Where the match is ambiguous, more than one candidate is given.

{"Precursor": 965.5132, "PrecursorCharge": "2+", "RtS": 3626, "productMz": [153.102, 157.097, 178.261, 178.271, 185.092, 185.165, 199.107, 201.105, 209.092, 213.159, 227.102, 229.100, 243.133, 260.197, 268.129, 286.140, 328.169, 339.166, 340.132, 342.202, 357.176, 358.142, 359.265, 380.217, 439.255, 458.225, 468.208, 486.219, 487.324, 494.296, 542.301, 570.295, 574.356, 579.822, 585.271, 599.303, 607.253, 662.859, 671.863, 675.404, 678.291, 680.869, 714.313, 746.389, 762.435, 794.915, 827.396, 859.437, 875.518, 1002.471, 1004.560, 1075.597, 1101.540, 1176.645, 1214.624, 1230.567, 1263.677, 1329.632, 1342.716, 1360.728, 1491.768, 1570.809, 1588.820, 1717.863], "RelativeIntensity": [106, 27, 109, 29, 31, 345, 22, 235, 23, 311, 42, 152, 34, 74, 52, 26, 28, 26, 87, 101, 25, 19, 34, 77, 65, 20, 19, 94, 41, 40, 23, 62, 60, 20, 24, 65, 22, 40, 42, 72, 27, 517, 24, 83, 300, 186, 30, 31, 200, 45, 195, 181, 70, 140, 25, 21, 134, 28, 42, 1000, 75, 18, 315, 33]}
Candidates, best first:
#1 VLEPMPSTAEISTSGAVLK (0.99)
PTMs: none | Chemical formula: C84H144N20O29S | Theoretical neutral mass: 1929.0129 Da | Error: -0.5 ppm | Intensity explained: 88% | Bond coverage: 15 of 18 | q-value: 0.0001 | Protein match: Contactin-1 (CNTN1, A0A096MQ08) | Neutral mass: 1929.012 Da
Fragment annotation: 1360.728 y14+, 680.869 y14++, 185.165 a2+, 1588.820 y16+, 213.159 b2+, 762.435 y8+, 201.105 internal PM-CO, 875.518 y9+, 1004.560 y10+, 794.915 y16++, 1075.597 y11+, 229.100 internal PM, 1176.645 y12+, 1263.677 y13+, 342.202 b3+, 486.219 internal PSTAE, 340.132 internal EPM-H2O, 746.389 y15++, 1491.768 y15+, 260.197 y2+, 675.404 y7+, 439.255 b4+, 599.303 internal PSTAEI, 570.295 b5+, 574.356 y6+, 268.129 internal PST-H2O, 227.102 internal EP, 671.863 y14-H2O++, 1342.716 y14-H2O+, 487.324 y5+, 243.133 internal LE, 359.265 y3+, 1717.863 y17+, 185.092 internal PS, 859.437 y17++, 157.097 internal PS-CO, 286.140 internal PST, 357.176 internal PSTA, 585.271 internal PMPSTA, 209.092 internal EP-H2O, 542.301 a5+, 199.107 internal EP-CO, 579.822 y12-H2O++, 358.142 internal EPM, 1570.809 y16-H2O+

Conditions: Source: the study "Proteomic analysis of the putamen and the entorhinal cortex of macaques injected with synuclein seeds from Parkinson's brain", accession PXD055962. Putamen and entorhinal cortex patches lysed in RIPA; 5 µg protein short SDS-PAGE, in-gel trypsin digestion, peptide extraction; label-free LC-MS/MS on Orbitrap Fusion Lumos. Sample details: organism: Papio (baboon). Digestion protease: trypsin. These are HCD spectra acquired on Orbitrap Fusion Lumos.